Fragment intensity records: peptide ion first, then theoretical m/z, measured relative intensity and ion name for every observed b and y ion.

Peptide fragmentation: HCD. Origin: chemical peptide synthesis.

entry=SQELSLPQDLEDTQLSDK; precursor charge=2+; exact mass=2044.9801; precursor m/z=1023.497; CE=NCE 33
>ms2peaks
(1388.654 100) "y12"
(345.140 37) "b3"
(216.098 32) "b2"
(691.362 23) "y6"
(147.113 17) "y1"
(935.432 16) "y8"
(806.389 15) "y7"
(458.225 14) "b4"

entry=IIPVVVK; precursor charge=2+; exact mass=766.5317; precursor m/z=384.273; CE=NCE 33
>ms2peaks
(227.175 100) "b2"
(541.371 52) "y5"
(147.113 35) "y1"
(654.455 22) "y6"

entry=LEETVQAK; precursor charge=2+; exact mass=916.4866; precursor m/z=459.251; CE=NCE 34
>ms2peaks
(675.367 100) "y6"
(804.410 56) "y7"
(243.134 52) "b2"
(346.208 37) "y3"
(546.325 35) "y5"
(218.150 23) "y2"
(445.277 23) "y4"
(147.113 10) "y1"
(372.177 2) "b3"
(273.666 1) "y5++"
(223.142 1) "y4++"
(473.224 1) "b4"

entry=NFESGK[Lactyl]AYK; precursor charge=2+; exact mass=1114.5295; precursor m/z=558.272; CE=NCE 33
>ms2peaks
(854.425 100) "y7"
(725.383 90) "y6"
(381.213 26) "y3"
(262.119 24) "b2"
(310.176 24) "y2"
(638.351 24) "y5"
(147.113 18) "y1"
(391.161 14) "b3"
(1001.494 8) "y8"
(581.329 8) "y4"
(363.195 1) "y6++"
(501.251 1) "y8++"
(478.193 1) "b4"
(319.679 1) "y5++"

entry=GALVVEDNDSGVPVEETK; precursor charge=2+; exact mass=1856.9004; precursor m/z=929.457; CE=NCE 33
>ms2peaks
(702.367 100) "y6"
(242.150 51) "b3"
(341.218 27) "b4"
(1517.697 18) "y14"
(945.489 16) "y9"
(147.113 15) "y1"
(506.246 15) "y4"
(1289.586 12) "y12"
(1174.559 11) "y11"
(858.457 11) "y8"
(248.160 10) "y2"
(1418.628 9) "y13"

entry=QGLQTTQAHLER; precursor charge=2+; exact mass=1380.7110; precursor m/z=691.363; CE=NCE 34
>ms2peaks
(955.496 100) "y8"
(854.448 64) "y7"
(1083.554 51) "y9"
(299.171 46) "b3"
(625.342 41) "y5"
(554.305 38) "y4"
(753.400 36) "y6"
(175.119 30) "y1"
(186.087 26) "b2"
(417.246 26) "y3"
(304.162 19) "y2"
(1196.638 13) "y10"
(1253.660 10) "y11"
(627.333 5) "y11++"
(478.251 5) "y8++"
(427.230 4) "b4"
(598.823 3) "y10++"
(542.281 3) "y9++"
(965.480 3) "b9"
(427.728 3) "y7++"
(1207.607 1) "b11"
(528.278 1) "b5"

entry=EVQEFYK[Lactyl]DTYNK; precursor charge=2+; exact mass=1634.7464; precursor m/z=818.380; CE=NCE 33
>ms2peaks
(1003.473 100) "y7"
(1150.542 90) "y8"
(640.294 87) "y5"
(640.296 87) "y9++"
(840.410 80) "y6"
(525.267 66) "y4"
(1279.584 58) "y9"
(261.156 57) "y2"
(424.219 36) "y3"
(357.177 32) "b3"
(147.113 29) "y1"
(229.118 25) "b2"
(1407.643 20) "y10"
(486.219 19) "b4"
(502.240 6) "y7++"
(575.774 5) "y8++"

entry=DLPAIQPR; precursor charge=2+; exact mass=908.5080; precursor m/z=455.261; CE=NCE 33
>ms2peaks
(681.404 100) "y6"
(584.352 97) "y5"
(513.314 76) "y4"
(341.206 73) "y6++"
(400.230 22) "y3"
(272.172 19) "y2"
(229.118 8) "b2"
(175.119 6) "y1"
(326.171 2) "b3"
(397.208 1) "b4"
(257.161 1) "y4++"

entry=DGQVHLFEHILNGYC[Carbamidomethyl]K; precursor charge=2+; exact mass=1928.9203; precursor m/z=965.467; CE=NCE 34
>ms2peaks
(307.143 100) "y2"
(537.242 75) "b5"
(301.114 71) "b3"
(1280.609 60) "y10"
(754.355 55) "y6"
(926.437 52) "b8"
(650.326 48) "b6"
(641.271 45) "y5"
(1063.496 44) "b9"
(532.251 38) "b9++"
(1530.752 34) "y12"
(1393.693 33) "y11"
(1004.498 33) "y8"
(147.113 30) "y1"
(867.439 28) "y7"
(1176.580 28) "b10"
(527.228 25) "y4"
(1133.541 24) "y9"
(797.394 23) "b7"
(765.880 22) "y12++"
(400.183 21) "b4"
(730.868 17) "b13++"
(173.056 15) "b2"
(1403.707 13) "b12"
(588.793 13) "b10++"
(470.207 13) "y3"

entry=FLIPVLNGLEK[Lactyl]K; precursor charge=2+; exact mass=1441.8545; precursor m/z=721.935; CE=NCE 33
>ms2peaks
(1069.625 100) "y9"
(261.160 72) "b2"
(873.504 36) "y7"
(535.316 27) "y9++"
(760.420 18) "y6"
(972.572 11) "y8"
(646.377 11) "y5"
(347.229 11) "y2"
(147.113 8) "y1"
(1182.709 7) "y10"
(591.858 7) "y10++"
(476.271 5) "y3"
(374.244 3) "b3"
(589.356 2) "y4"

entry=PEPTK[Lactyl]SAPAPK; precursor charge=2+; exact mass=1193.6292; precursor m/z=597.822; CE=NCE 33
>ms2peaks
(968.541 100) "y9"
(484.774 94) "y9++"
(244.166 44) "y2"
(227.103 41) "b2"
(412.255 29) "y4"
(570.325 22) "y6"
(871.488 20) "y8"
(770.441 17) "y7"
(483.293 9) "y5"
(1097.584 8) "y10"
(436.248 7) "y8++"
(147.113 4) "y1"
(315.203 3) "y3"
(783.388 3) "b7"
(951.478 3) "b9"
(385.724 2) "y7++"
(625.319 1) "b5"
(712.351 1) "b6"
(324.155 1) "b3"
(425.203 1) "b4"
(549.295 1) "y10++"
(440.724 1) "b8++"
(242.150 1) "y5++"
(880.441 1) "b8"

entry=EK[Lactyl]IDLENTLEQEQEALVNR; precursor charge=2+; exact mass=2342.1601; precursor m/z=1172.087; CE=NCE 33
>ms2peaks
(330.166 100) "b2"
(1215.596 86) "y10"
(1086.554 70) "y9"
(1543.771 69) "y13"
(1328.680 60) "y11"
(388.230 57) "y3"
(572.352 54) "y5"
(289.162 51) "y2"
(958.495 45) "y8"
(1429.728 43) "y12"
(501.314 41) "y4"
(829.453 34) "y7"
(558.277 34) "b4"
(175.119 31) "y1"
(1672.814 29) "y14"
(443.250 26) "b3"
(701.394 24) "y6"
(1900.925 24) "y16"
(800.404 15) "b6"
(1785.898 10) "y15"
(1385.679 7) "b11"
(671.361 6) "b5"

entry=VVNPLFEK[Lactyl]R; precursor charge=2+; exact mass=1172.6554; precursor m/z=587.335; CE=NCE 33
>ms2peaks
(861.483 100) "y6"
(975.526 52) "y7"
(651.346 49) "y4"
(199.144 33) "b2"
(431.245 24) "y6++"
(375.235 19) "y2"
(764.430 18) "y5"
(504.278 15) "y3"
(313.187 12) "b3"
(175.119 10) "y1"
(1074.594 4) "y8"
(488.267 3) "y7++"
(410.240 1) "b4"
(382.719 1) "y5++"
(326.177 1) "y4++"